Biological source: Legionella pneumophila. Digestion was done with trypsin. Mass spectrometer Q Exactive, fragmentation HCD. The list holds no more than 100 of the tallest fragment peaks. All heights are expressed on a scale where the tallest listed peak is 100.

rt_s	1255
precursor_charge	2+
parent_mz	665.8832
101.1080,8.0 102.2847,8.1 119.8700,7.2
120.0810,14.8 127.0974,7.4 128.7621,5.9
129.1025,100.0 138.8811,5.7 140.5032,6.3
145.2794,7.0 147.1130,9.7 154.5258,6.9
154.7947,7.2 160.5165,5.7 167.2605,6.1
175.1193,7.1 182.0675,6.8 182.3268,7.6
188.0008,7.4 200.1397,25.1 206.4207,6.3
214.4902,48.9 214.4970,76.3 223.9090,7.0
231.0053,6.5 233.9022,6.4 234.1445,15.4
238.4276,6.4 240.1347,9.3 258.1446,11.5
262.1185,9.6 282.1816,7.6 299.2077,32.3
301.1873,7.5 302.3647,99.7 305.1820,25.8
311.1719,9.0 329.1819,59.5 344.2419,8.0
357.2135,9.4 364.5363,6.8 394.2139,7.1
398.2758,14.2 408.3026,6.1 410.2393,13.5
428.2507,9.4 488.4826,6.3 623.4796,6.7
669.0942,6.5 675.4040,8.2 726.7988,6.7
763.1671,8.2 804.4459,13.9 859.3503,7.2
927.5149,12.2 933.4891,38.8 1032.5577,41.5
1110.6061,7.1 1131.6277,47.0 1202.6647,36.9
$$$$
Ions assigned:
y1 +K 147.1130
y2 +S 234.1445
y3 +A 305.1820
y7 675.4040
y8 +E 804.4459
y9 +E 933.4891
y10 +V 1032.5577
y11 +V 1131.6277
y12 +A 1202.6647
b2 +KA 200.1397
b3 +V 299.2077
b4 +V 398.2758
b9 927.5149
y1-H2O 129.1025
y8-NH3++ 394.2139
b3-NH3 282.1816
a1 101.1080
internal-VAS-H2O 240.1347
internal-VAS 258.1446
internal-AVAS 329.1819
Best candidate: KAVVEEVTAVASK
Match confidence: 99%
Alternatives: none found
Modified residues: none
Elemental formula: C58H103N15O20
Calculated mass: 1329.7504 Da
Cleavages seen: 10 of 12
Protein match: Large ribosomal subunit protein uL10 (rplJ, Q5ZYQ2)
Residues: 9-21
Organism: Legionella pneumophila
Observed mass: 1329.752 Da
Order taken from the database: V7-A9